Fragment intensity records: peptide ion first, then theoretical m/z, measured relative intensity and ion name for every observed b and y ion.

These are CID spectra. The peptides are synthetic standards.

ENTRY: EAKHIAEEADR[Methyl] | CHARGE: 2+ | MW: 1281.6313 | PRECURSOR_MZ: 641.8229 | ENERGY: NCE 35
ProductMz	intensity	annotation
189.135	1	y1
477.736	12	y8++
504.241	2	y4
541.783	6	y9++
577.302	5	y10++
579.325	4	b5
633.284	100	y5
704.321	14	y6
817.405	10	y7
908.447	1	b8
954.464	12	y8
1094.511	2	b10

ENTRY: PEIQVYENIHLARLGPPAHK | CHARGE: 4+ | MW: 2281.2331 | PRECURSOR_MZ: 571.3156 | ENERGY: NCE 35
ProductMz	intensity	annotation
227.103	56	b2
284.172	3	y2
303.672	1	y6++
340.187	27	b3
353.886	3	y10+++
355.209	1	y3
399.572	7	y11+++
437.267	6	y12+++
438.264	4	y8++
452.262	4	y4
468.245	18	b4
473.783	11	y9++
475.281	10	y13+++
518.295	6	y14+++
521.947	14	b13+++
530.325	17	y10++
549.314	15	y5
559.642	8	b14+++
578.649	5	b15+++
598.854	26	y11++
606.336	26	y6
611.000	3	b16+++
612.306	9	b10++
643.351	40	b17+++
648.359	25	y17+++
655.396	8	y12++
667.030	17	b18+++
668.848	14	b11++
686.053	75	y18+++
704.367	6	b12++
712.716	100	b19+++
719.420	19	y7
729.067	19	y19+++
730.377	14	b6
776.939	14	y14++
782.418	3	b13++
838.960	2	b14++
858.471	44	y15++
859.420	11	b7
867.470	3	b15++
908.005	44	y16++
964.523	5	b17++
972.034	8	y17++
973.463	14	b8
1000.042	27	b18++
1068.571	1	b19++
1086.547	6	b9

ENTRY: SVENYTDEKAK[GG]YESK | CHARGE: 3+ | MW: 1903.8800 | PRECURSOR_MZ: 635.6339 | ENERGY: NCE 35
ProductMz	intensity	annotation
187.108	4	b2
234.145	2	y2
316.150	4	b3
384.698	2	y5++
420.217	2	y6++
526.251	4	y4
606.299	7	y9++
690.326	2	b11++
768.389	1	y5
795.376	31	y12++
836.378	6	b13++
839.426	2	y6
859.897	100	y13++
879.894	1	b14++

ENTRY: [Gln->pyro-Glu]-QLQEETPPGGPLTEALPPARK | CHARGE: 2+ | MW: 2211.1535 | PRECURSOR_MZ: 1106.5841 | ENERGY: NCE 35
ProductMz	intensity	annotation
353.182	5	b3
471.304	3	y4
482.225	5	b4
568.357	56	y5
611.267	3	b5
625.367	2	y12++
653.878	2	y13++
681.441	6	y6
702.404	6	y14++
712.315	8	b6
750.930	100	y15++
752.478	11	y7
801.454	15	y16++
865.975	4	y17++
881.520	6	y8
906.420	2	b8
930.497	3	y18++
982.568	6	y9
994.526	2	y19++
1020.463	3	b10
1033.531	3	b20++
1051.068	2	y20++
1192.705	11	y11
1249.726	8	y12
1306.748	8	y13
1403.801	16	y14
1500.853	52	y15
1531.728	3	b15
1601.901	4	y16
1644.812	2	b16
1730.944	1	y17

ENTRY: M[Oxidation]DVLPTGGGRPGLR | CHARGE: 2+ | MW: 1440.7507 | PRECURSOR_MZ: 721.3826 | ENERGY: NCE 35
ProductMz	intensity	annotation
362.138	7	b3
442.277	11	y4
484.275	11	y10++
590.352	100	y12++
712.421	18	y7
967.543	4	y10
1000.488	7	b10

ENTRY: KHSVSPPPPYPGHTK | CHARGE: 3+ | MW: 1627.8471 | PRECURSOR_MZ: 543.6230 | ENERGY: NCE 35
ProductMz	intensity	annotation
226.634	4	b4++
248.160	2	y2
266.161	6	b2
270.150	8	y5++
318.677	13	b6++
351.682	4	y6++
353.193	13	b3
367.203	90	b7++
385.219	6	y3
400.208	7	y7++
415.730	61	b8++
442.241	6	y4
448.735	40	y8++
452.262	7	b4
464.256	28	b9++
497.261	29	y9++
539.294	6	y5
589.304	17	y11++
622.825	2	b12++
636.346	13	b6
638.838	3	y12++
682.354	11	y13++
691.354	5	b13++
702.357	14	y6
733.399	12	b7
741.878	7	b14++
750.883	31	y14++
799.410	100	y7
896.462	57	y8
993.515	5	y9
1090.568	5	y10